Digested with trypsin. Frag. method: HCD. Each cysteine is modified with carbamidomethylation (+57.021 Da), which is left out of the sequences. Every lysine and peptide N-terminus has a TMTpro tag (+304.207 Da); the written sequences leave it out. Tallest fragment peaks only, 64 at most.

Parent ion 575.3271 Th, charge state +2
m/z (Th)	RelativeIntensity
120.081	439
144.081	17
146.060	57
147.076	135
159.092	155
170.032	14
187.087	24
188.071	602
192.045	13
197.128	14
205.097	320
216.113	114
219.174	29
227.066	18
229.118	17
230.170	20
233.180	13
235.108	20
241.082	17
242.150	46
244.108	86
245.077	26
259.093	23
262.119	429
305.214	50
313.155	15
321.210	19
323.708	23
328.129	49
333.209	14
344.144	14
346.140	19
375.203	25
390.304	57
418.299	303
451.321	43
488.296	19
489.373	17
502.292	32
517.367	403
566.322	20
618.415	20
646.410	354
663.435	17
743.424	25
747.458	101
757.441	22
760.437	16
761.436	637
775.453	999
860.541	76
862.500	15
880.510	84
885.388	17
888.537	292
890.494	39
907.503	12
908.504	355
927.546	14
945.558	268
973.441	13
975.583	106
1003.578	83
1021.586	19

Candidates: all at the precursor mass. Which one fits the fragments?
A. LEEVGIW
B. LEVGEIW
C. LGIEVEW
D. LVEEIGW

Choice D (LVEEIGW). How many b and y ions match? 5 for A, 4 for B, 3 for C and 9 for D.

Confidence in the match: near certain
What each peak is:
m/z 159.092: imm(W)
m/z 187.087: y1-H2O
m/z 205.097: y1
m/z 229.118: internal VE
m/z 241.082: internal EE-H2O
m/z 244.108: y2-H2O
m/z 259.093: internal EE
m/z 262.119: y2
m/z 305.214: tag ion
m/z 375.203: y3
m/z 390.304: a1
m/z 418.299: b1
m/z 489.373: a2
m/z 517.367: b2
m/z 566.322: precursor-H2O++
m/z 618.415: a3
m/z 646.410: b3
m/z 747.458: a4
m/z 757.441: b4-H2O
m/z 775.453: b4
m/z 860.541: a5
m/z 888.537: b5
m/z 927.546: b6-H2O
m/z 945.558: b6